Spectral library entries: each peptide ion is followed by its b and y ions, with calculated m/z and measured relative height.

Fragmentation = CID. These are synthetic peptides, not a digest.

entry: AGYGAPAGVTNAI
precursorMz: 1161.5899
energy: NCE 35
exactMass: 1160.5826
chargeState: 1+
mass_to_charge: [517.298, 574.320, 588.278, 645.357, 742.409, 744.367, 813.446, 845.415, 870.468, 959.458, 1030.495, 1033.531, 1090.553]
height: [2, 5, 5, 3, 100, 31, 8, 10, 13, 16, 56, 12, 4]
label: ["y5", "y6", "b7", "y7", "y8", "b9", "y9", "b10", "y10", "b11", "b12", "y11", "y12"]

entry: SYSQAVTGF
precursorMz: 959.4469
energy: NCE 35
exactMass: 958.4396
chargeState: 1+
mass_to_charge: [324.155, 338.135, 423.224, 466.193, 494.261, 537.230, 622.320, 636.299, 709.352, 737.346, 794.368]
height: [3, 3, 4, 5, 9, 30, 10, 100, 28, 71, 63]
label: ["y3", "b3", "y4", "b4", "y5", "b5", "y6", "b6", "y7", "b7", "b8"]

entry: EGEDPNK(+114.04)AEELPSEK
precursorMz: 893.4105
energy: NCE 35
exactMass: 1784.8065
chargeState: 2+
mass_to_charge: [363.187, 431.141, 442.691, 460.240, 573.324, 629.817, 642.237, 678.344, 702.367, 735.857, 800.378, 820.358, 828.889, 831.409, 884.374, 902.447, 955.412, 1084.454, 1144.584, 1213.497, 1258.627, 1326.581, 1355.680, 1470.707, 1639.708]
height: [2, 3, 5, 42, 15, 2, 1, 100, 10, 15, 2, 1, 7, 13, 31, 16, 3, 4, 5, 6, 2, 17, 14, 1, 1]
label: ["y3", "b4", "b7^2+", "y4", "y5", "y10^2+", "b6", "y11^2+", "y6", "y12^2+", "y13^2+", "b14^2+", "y14^2+", "y7", "b7", "y8", "b8", "b9", "y9", "b10", "y10", "b11", "y11", "y12", "b14"]

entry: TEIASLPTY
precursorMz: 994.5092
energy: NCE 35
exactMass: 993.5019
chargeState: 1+
mass_to_charge: [283.129, 344.182, 380.182, 415.219, 493.266, 502.251, 580.298, 615.335, 651.335, 712.388, 764.419, 813.435]
height: [1, 7, 25, 4, 9, 9, 9, 100, 4, 3, 9, 4]
label: ["y2", "b3", "y3", "b4", "y4", "b5", "y5", "b6", "y6", "b7", "y7", "b8"]

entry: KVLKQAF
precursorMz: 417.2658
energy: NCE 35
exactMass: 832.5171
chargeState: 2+
mass_to_charge: [166.086, 228.171, 237.123, 299.208, 303.684, 334.726, 341.255, 353.218, 365.182, 469.350, 493.277, 597.408, 606.361, 668.445, 705.429]
height: [26, 10, 16, 2, 1, 20, 24, 2, 11, 20, 21, 10, 100, 20, 90]
label: ["y1", "b2", "y2", "b5^2+", "y5^2+", "b6^2+", "b3", "y6^2+", "y3", "b4", "y4", "b5", "y5", "b6", "y6"]

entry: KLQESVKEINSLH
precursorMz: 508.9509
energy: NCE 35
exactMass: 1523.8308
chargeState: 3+
mass_to_charge: [156.077, 235.622, 242.186, 269.161, 356.193, 356.685, 370.245, 420.732, 470.236, 471.766, 499.287, 513.783, 528.308, 578.304, 583.320, 585.330, 586.320, 628.846, 642.333, 685.388, 698.875, 712.362, 813.483, 840.457, 942.525, 1026.558, 1055.609]
height: [21, 1, 4, 4, 5, 1, 2, 13, 17, 12, 11, 2, 5, 8, 18, 4, 4, 4, 21, 71, 100, 24, 8, 6, 2, 1, 1]
label: ["y1", "y4^2+", "b2", "y2", "y3", "y6^2+", "b3", "y7^2+", "y4", "b8^2+", "b4", "y9^2+", "b9^2+", "y10^2+", "y5", "b10^2+", "b5", "b11^2+", "y11^2+", "b6", "y12^2+", "y6", "b7", "y7", "b8", "y9", "b9"]

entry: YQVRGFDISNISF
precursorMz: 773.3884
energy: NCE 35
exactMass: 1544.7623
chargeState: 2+
mass_to_charge: [253.118, 292.129, 366.202, 433.711, 480.245, 490.253, 533.769, 547.299, 567.277, 578.293, 590.791, 604.320, 627.828, 647.333, 680.361, 690.849, 691.857, 751.389, 795.388, 866.416, 942.457, 979.500, 999.478, 1066.532, 1155.579, 1180.575, 1254.648, 1293.659]
height: [4, 3, 3, 23, 3, 2, 3, 7, 13, 2, 32, 2, 5, 100, 10, 70, 6, 35, 2, 13, 2, 39, 2, 9, 4, 18, 6, 28]
label: ["y2", "b2", "y3", "b7^2+", "y4", "b8^2+", "b9^2+", "b4", "y5", "y10^2+", "b10^2+", "b5", "y11^2+", "b11^2+", "y6", "b12^2+", "y12^2+", "b6", "y7", "b7", "y8", "b8", "y9", "b9", "y10", "b10", "y11", "b11"]